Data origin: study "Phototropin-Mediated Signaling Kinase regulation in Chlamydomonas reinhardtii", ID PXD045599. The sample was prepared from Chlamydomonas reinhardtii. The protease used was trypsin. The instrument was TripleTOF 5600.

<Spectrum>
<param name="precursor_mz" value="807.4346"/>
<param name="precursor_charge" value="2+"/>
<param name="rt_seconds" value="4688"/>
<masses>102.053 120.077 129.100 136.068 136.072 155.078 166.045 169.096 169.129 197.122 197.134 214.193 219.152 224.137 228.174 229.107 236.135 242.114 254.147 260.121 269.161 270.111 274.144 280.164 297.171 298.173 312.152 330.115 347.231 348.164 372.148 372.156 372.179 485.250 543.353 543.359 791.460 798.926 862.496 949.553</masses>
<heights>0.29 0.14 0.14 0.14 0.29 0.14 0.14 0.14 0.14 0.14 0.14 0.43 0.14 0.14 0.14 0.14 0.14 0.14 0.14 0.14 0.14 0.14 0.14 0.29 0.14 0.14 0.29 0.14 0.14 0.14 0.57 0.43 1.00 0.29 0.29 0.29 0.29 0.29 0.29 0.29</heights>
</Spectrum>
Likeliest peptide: QIM[+15.9949]LYSATFPVTVK
Est. probability: 0.90
Modifications: oxidation on M3
Formula: C75H120N16O21S
Explained intensity: 27%
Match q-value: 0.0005
Source protein: RNA helicase (CHLRE_04g223850v5, A8IT25)
Protein's organism: Chlamydomonas reinhardtii
Precursor neutral mass: 1612.855 Da
Residues the ladder does not order: Q1-Y5, T8-F9, P10-V11, T12-K14
Peak annotations:
372.156: b3-NH3
485.250: b4-NH3
543.353: y5
791.460: y7
798.926: precursor-NH3++
862.496: y8
949.553: y9
224.137: b2-H2O
347.231: y3